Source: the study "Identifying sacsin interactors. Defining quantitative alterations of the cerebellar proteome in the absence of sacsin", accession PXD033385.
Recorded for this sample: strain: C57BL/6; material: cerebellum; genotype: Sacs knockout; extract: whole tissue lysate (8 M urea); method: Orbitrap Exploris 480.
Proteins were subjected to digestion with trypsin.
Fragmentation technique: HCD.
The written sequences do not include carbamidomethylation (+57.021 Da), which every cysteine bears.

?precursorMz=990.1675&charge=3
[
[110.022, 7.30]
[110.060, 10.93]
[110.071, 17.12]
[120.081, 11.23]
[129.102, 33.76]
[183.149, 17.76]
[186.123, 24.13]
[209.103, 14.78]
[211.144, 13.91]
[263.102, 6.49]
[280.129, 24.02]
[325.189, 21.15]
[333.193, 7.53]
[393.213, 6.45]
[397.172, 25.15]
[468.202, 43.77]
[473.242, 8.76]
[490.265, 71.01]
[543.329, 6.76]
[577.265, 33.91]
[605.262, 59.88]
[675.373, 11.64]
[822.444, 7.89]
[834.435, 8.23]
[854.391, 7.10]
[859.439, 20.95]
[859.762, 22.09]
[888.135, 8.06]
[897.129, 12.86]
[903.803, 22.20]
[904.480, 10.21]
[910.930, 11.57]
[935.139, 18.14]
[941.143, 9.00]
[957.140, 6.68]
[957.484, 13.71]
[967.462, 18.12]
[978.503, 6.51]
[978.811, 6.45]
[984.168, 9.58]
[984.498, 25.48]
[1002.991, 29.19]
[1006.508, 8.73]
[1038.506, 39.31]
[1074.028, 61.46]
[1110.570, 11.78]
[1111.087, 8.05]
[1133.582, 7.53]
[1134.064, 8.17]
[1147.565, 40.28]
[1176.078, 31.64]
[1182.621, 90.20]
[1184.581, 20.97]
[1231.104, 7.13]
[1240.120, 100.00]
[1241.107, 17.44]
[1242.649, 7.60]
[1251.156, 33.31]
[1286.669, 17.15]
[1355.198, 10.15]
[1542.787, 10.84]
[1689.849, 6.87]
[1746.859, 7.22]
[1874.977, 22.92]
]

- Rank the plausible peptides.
  VCHAHPTLSEAFREANLAAAFGKPINF - 99%

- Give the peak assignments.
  [(110.071, "H immonium"), (120.081, "F immonium"), (183.149, "int. PI-CO"), (186.123, "int. GK"), (209.103, "int. HA"), (211.144, "int. PI"), (263.102, "y2-NH3"), (280.129, "y2"), (325.189, "int. PIN"), (333.193, "int. FGK"), (393.213, "y3"), (468.202, "b4"), (473.242, "y4-NH3"), (490.265, "y4"), (577.265, "a5"), (605.262, "b5"), (822.444, "y7"), (903.803, "y25^3+"), (910.930, "b16^2+"), (957.140, "y26^3+"), (967.462, "b17^2+"), (984.168, "precursor-H2O^3+"), (984.498, "precursor-NH3^3+"), (1002.991, "b18^2+"), (1038.506, "b19^2+"), (1074.028, "b20^2+"), (1147.565, "b21^2+"), (1176.078, "b22^2+"), (1182.621, "y22^2+"), (1231.104, "b23-H2O^2+"), (1240.120, "b23^2+"), (1242.649, "y23-NH3^2+"), (1251.156, "y23^2+"), (1286.669, "y24^2+"), (1355.198, "y25^2+")]